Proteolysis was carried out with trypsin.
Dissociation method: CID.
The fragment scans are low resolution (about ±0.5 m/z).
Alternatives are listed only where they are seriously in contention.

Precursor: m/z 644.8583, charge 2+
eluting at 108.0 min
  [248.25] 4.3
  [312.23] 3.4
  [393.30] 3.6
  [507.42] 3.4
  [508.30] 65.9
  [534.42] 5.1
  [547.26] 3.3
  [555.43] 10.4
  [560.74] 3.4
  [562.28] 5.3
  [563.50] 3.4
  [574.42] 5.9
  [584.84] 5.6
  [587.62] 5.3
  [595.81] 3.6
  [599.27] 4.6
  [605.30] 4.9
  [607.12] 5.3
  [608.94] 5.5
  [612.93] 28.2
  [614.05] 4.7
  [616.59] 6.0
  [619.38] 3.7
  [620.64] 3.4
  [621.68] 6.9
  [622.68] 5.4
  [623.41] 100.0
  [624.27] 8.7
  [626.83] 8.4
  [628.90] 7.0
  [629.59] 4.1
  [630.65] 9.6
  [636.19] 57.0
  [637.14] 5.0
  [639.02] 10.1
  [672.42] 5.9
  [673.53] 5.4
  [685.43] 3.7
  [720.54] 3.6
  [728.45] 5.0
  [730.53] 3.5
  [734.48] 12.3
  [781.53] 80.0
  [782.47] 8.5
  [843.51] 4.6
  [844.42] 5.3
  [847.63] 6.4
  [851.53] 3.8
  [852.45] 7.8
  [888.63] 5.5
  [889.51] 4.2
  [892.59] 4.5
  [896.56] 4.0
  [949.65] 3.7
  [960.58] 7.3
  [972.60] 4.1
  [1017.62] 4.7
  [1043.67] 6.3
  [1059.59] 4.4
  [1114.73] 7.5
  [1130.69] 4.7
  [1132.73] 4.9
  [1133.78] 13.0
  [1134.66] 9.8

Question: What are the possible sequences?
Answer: (+229.16)-YDPEIIGPR
Confidence: 0.99

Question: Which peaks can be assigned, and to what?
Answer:
ion	m/z
y7	781.53
b2	508.30
parent-H2O++	636.19
b4	734.48
y5	555.43
y7 13C	782.47
b8	1114.73
b6	960.58
b5	847.63
b3	605.30
b7	1017.62
y8	896.56
b1	393.30
y3-NH3	312.23

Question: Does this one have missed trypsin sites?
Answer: There are none.

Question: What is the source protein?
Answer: Copper-transporting ATPase 1 (Atp7a, Q64430), residues 599 to 607.

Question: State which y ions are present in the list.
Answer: y5, y7 and y8.